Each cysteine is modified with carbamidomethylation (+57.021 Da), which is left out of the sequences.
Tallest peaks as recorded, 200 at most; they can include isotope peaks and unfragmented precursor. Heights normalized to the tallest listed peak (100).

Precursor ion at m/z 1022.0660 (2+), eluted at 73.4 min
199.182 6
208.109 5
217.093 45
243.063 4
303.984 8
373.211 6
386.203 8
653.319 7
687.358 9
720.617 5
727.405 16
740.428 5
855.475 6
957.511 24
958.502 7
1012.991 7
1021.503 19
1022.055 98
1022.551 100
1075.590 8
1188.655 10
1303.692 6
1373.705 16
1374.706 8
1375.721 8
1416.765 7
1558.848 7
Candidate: VASQVAALDLGYKPGVDAIR
Conf.: 90%
Other possibilities: -
Molecular formula: C91H151N25O28 | Monoisotopic mass: 2042.1160 Da | Error: +0.7 ppm | Share of listed intensity explained: 59% | Bond coverage: 7 of 19 | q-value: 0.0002 | Source protein: NADH-ubiquinone oxidoreductase 75 kDa subunit, mitochondrial (ndufs1, Q5RKM2) | Protein positions: 523-542 | Taxon: Danio rerio | Precursor neutral mass: 2042.117 Da | Stretches of unproven order: V1-Q4, G11-K13, P14-R20
Identified fragments:
y7+	727.405
y10+ +GYK	1075.590
y11+ +L	1188.655
y12+ +D	1303.692
y13+ +L	1416.765
y15+ +AA	1558.848
b4+	386.203
b8+	740.428
precursor++	1022.055
precursor++ isotope	1022.551

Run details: This one is from Danio rerio. Conditions of this sample: material: photoreceptor outer segments (retina); genotype: bbs1 knockout; time: adult, 5 months; extract: sucrose gradient enriched outer segments. Proteins were cut into peptides with trypsin. Note that the data were acquired on Q Exactive HF with HCD fragmentation.